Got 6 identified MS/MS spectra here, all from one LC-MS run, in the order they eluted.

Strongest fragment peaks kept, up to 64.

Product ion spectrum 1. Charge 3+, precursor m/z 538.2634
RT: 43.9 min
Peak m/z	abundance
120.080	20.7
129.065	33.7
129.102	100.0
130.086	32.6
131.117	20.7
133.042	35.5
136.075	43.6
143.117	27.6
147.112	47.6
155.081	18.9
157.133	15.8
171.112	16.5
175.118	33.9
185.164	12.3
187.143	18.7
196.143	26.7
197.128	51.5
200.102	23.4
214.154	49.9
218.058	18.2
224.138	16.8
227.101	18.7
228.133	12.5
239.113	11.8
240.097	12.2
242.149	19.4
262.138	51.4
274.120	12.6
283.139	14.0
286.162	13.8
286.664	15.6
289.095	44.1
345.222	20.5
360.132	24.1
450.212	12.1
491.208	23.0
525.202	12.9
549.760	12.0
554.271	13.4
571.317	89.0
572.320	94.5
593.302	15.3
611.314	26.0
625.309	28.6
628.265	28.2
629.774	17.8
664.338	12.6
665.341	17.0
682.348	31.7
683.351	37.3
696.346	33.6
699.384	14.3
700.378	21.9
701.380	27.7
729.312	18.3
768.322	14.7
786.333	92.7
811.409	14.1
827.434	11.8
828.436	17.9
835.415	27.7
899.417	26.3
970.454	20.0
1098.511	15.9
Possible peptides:
#1 QLLC[Carbamidomethyl]GAAIGTHNDDK (99%)
Chemical formula: C66H109N21O24S
Calculated monoisotopic mass: 1611.7675 Da
Matched intensity: 46%
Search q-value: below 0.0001
Protein match: Inosine-5'-monophosphate dehydrogenase (IMPDH2, A0A671YWZ2)
Protein positions: 284-298
Protein's organism: Sparus aurata
Observed mass: 1611.768 Da
Residues whose order the peaks leave open: Q1-L2, G5-A6, N12-D13
Peak annotations: 129.10 -> y1-H2O; 130.09 -> y1-NH3; 133.04 -> C(cam) immonium; 147.11 -> y1; 200.10 -> int(GAA); 214.15 -> a2; 224.14 -> b2-H2O; 242.15 -> b2; 262.14 -> y2; 289.10 -> int(C[Carbamidomethyl]GA); 360.13 -> int(C[Carbamidomethyl]GAA); 450.21 -> y8(2+); 491.21 -> y4; 549.76 -> y11(2+); 554.27 -> b5-H2O; 625.31 -> b6-H2O; 628.27 -> y5; 629.77 -> y12(2+); 696.35 -> b7-H2O; 729.31 -> y6; 768.32 -> y7-H2O; 786.33 -> y7; 827.43 -> b8; 899.42 -> y8; 970.45 -> y9; 1098.51 -> y11

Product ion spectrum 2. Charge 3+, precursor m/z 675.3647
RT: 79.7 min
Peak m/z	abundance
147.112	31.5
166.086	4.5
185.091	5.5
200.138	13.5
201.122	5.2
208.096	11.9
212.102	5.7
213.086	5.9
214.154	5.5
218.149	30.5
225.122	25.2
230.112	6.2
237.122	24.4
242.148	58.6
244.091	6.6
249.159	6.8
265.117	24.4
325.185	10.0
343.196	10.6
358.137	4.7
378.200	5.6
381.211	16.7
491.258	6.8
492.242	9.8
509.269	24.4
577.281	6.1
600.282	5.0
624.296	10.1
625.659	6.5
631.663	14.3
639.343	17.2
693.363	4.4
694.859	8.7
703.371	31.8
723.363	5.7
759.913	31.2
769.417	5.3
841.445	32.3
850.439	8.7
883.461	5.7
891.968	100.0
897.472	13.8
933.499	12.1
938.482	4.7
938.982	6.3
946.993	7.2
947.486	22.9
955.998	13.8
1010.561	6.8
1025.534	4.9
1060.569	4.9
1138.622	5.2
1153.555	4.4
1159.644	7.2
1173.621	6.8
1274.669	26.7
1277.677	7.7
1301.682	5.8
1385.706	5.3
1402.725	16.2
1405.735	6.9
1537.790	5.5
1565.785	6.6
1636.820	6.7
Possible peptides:
#1 IQTYLQSTRPIVDQYAK (99%)
Chemical formula: C91H146N24O28
Calculated monoisotopic mass: 2023.0738 Da
Matched intensity: 74%
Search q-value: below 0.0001
Protein match: UMP-CMP kinase (CMPK1, A0A671WXY1)
Protein positions: 175-191
Protein's organism: Sparus aurata
Observed mass: 2023.072 Da
Residues whose order the peaks leave open: S7-R9, P10-I11
Peak annotations: 147.11 -> y1; 200.14 -> y2-H2O; 201.12 -> y2-NH3; 212.10 -> int(QT-H2O); 214.15 -> a2; 218.15 -> y2; 225.12 -> b2-NH3; 230.11 -> int(QT); 237.12 -> int(TY-CO); 242.15 -> b2; 244.09 -> int(DQ); 265.12 -> int(TY); 325.19 -> b3-H2O; 343.20 -> b3; 378.20 -> int(TYL); 381.21 -> y3; 491.26 -> y4-H2O; 492.24 -> y4-NH3; 509.27 -> y4; 624.30 -> y5; 639.34 -> y11(2+); 694.86 -> y12-NH3(2+); 703.37 -> y12(2+); 723.36 -> y6; 759.91 -> y13(2+); 841.45 -> y14(2+); 883.46 -> y15-NH3(2+); 891.97 -> y15(2+); 933.50 -> y8; 946.99 -> y16-H2O(2+); 947.49 -> y16-NH3(2+); 956.00 -> y16(2+); 1173.62 -> y10-NH3; 1277.68 -> y11; 1405.74 -> y12

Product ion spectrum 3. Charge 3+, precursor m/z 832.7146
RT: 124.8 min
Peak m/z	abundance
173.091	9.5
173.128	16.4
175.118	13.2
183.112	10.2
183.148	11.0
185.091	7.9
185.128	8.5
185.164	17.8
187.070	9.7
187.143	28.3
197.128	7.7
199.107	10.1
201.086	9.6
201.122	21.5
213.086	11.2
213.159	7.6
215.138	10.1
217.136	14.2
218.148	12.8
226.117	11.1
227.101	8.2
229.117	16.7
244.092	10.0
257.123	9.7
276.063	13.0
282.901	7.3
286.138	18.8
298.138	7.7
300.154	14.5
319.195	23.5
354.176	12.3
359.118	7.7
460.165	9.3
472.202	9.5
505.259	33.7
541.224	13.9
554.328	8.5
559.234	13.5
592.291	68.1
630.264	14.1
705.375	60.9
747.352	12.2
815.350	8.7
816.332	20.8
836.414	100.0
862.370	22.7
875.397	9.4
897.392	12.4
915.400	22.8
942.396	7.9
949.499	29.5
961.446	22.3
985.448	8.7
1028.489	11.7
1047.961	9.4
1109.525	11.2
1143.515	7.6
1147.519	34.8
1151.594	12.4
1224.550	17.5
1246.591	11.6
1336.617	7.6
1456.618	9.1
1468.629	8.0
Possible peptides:
#1 AEGSDVANAVLDGADC[Carbamidomethyl]VM[Oxidation]LSGETAK (90%)
Chemical formula: C100H166N28O42S2
Calculated monoisotopic mass: 2495.1156 Da
Matched intensity: 34%
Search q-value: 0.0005
Protein match: Pyruvate kinase (PKLR, A0A671X2R5)
Protein positions: 393-417
Protein's organism: Sparus aurata
Observed mass: 2495.122 Da
Residues whose order the peaks leave open: A1-E2, G3-D5, N8-A9, V10-M18, G21-E22, A24-K25
Peak annotations: 173.09 -> a2; 201.09 -> b2; 201.12 -> y2-NH3; 218.15 -> y2; 244.09 -> int(DGA); 257.12 -> int(ANA); 286.14 -> int(DVA); 319.20 -> y3; 359.12 -> int(DGAD); 460.17 -> b5; 505.26 -> y5; 541.22 -> b6-H2O; 559.23 -> b6; 592.29 -> y6; 630.26 -> b7; 705.38 -> y7; 815.35 -> b9; 897.39 -> b10-NH3

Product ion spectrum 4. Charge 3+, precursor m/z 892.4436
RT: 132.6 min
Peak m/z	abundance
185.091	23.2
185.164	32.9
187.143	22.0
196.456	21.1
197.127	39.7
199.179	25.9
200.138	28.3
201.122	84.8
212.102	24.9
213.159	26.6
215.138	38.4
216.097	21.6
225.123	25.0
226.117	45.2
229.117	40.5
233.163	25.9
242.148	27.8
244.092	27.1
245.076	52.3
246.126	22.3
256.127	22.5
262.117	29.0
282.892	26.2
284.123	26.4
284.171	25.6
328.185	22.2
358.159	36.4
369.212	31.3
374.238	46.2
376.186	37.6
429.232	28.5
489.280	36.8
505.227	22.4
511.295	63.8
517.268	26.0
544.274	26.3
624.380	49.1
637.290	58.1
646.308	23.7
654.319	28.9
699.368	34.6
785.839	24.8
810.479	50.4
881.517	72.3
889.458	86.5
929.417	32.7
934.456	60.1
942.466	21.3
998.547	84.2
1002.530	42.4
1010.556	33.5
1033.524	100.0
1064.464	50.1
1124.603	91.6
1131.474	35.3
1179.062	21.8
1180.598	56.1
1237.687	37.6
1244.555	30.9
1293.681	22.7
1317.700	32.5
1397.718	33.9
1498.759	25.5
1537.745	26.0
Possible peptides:
#1 FNKVEDMAELTC[Carbamidomethyl]LNEASVLHNLK (99%)
Chemical formula: C115H187N31O38S2
Calculated monoisotopic mass: 2674.3095 Da
Matched intensity: 27%
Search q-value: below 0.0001
Protein match: Myosin-9 (MYH9, A0A671YDP7)
Protein positions: 83-105
Protein's organism: Sparus aurata
Observed mass: 2674.309 Da
Residues whose order the peaks leave open: F1-N2, K3-V4, E5-E9, S17-V18, N21-K23
Peak annotations: 262.12 -> b2; 374.24 -> y3; 489.28 -> b4; 511.30 -> y4; 624.38 -> y5; 699.37 -> y12(2+); 810.48 -> y7; 881.52 -> y8; 1010.56 -> y9; 1064.46 -> b9; 1124.60 -> y10; 1237.69 -> y11; 1397.72 -> y12; 1498.76 -> y13

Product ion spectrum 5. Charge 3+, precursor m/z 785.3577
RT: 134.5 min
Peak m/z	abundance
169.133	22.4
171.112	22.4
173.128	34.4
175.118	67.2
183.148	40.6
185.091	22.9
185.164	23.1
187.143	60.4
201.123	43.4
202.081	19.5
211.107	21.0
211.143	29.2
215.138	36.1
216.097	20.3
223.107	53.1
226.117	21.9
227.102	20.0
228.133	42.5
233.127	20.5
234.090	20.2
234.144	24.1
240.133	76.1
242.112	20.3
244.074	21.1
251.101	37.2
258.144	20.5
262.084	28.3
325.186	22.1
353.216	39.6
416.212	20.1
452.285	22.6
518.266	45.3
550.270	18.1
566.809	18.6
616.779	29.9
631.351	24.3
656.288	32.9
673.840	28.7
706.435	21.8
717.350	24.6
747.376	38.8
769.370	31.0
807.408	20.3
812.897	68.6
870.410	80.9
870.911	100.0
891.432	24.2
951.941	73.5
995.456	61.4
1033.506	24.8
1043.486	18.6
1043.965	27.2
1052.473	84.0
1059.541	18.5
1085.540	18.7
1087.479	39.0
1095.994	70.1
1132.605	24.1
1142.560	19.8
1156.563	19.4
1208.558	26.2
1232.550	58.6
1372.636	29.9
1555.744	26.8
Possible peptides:
#1 YSNSYDMFMRGEEILSGAQR (99%)
Chemical formula: C100H152N28O34S2
Calculated monoisotopic mass: 2353.0467 Da
Matched intensity: 47%
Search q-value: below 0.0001
Protein match: Aspartate--tRNA ligase, cytoplasmic (DARS1, A0A671XKG4)
Protein positions: 442-461
Protein's organism: Sparus aurata
Observed mass: 2353.051 Da
Residues whose order the peaks leave open: M9-R10, G11-I14, S16-Q19
Peak annotations: 175.12 -> y1; 216.10 -> int(SGA); 223.11 -> a2; 240.13 -> int(LSG-H2O); 251.10 -> b2; 258.14 -> int(LSG); 518.27 -> y5; 631.35 -> y6; 673.84 -> y12(2+); 747.38 -> y13(2+); 812.90 -> y14(2+); 870.41 -> y15(2+); 870.91 -> y15(2+) 13C; 951.94 -> y16(2+); 995.46 -> y17(2+); 1043.97 -> y18-NH3(2+); 1052.47 -> y18(2+); 1059.54 -> y10; 1087.48 -> y19-NH3(2+); 1095.99 -> y19(2+)

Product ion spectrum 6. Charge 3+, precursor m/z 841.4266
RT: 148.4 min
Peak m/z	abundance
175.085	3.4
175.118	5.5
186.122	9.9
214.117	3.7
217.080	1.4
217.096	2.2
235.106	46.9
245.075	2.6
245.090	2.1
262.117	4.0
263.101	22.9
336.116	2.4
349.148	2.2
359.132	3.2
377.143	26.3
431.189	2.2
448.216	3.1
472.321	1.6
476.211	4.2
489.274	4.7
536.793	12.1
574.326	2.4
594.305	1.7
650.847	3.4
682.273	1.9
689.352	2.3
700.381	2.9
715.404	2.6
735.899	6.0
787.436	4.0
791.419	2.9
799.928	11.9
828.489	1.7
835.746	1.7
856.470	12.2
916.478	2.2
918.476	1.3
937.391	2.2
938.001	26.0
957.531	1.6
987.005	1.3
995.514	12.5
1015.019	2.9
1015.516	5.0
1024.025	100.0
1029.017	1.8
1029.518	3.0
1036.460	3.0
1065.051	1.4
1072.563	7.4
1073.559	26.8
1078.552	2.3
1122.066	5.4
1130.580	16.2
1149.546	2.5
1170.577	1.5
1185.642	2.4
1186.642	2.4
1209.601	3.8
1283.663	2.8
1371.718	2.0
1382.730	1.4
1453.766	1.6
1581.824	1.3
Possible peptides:
#1 DFNVGDYIQAVLDRNLAENISR (99%)
Chemical formula: C109H172N32O37
Calculated monoisotopic mass: 2521.2561 Da
Matched intensity: 86%
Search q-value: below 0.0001
Protein match: Alpha-1,4 glucan phosphorylase (PYGL, A0A671WE08)
Protein positions: 257-278
Protein's organism: Sparus aurata
Observed mass: 2521.258 Da
Residues whose order the peaks leave open: D1-F2, N15-L16, A17-E18, N19-S21
Peak annotations: 175.12 -> y1; 186.12 -> int(NV-CO); 214.12 -> int(NV); 235.11 -> a2; 245.09 -> b2-H2O; 262.12 -> int(FN); 263.10 -> b2; 336.12 -> int(GDY); 349.15 -> a3; 359.13 -> b3-H2O; 377.14 -> b3; 448.22 -> a4; 476.21 -> b4; 489.27 -> y4; 536.79 -> y9(2+); 594.31 -> y10(2+); 650.85 -> y11(2+); 689.35 -> y6; 700.38 -> y12(2+); 735.90 -> y13(2+); 791.42 -> y14-NH3(2+); 799.93 -> y14(2+); 835.75 -> p-NH3(3+); 856.47 -> y15(2+); 916.48 -> y8; 938.00 -> y16(2+); 987.01 -> y17-NH3(2+); 995.51 -> y17(2+); 1015.02 -> y18-H2O(2+); 1015.52 -> y18-NH3(2+); 1024.03 -> y18(2+); 1065.05 -> y19-NH3(2+); 1073.56 -> y19(2+); 1130.58 -> y20(2+); 1170.58 -> y10-NH3; 1283.66 -> y11-NH3; 1382.73 -> y12-NH3; 1453.77 -> y13-NH3; 1581.82 -> y14-NH3

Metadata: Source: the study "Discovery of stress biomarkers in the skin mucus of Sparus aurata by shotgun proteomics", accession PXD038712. The sample is from Sparus aurata. The sample: material: skin mucus; treatment: hypoxia. Protease for the digest: trypsin. Instrument | Q Exactive.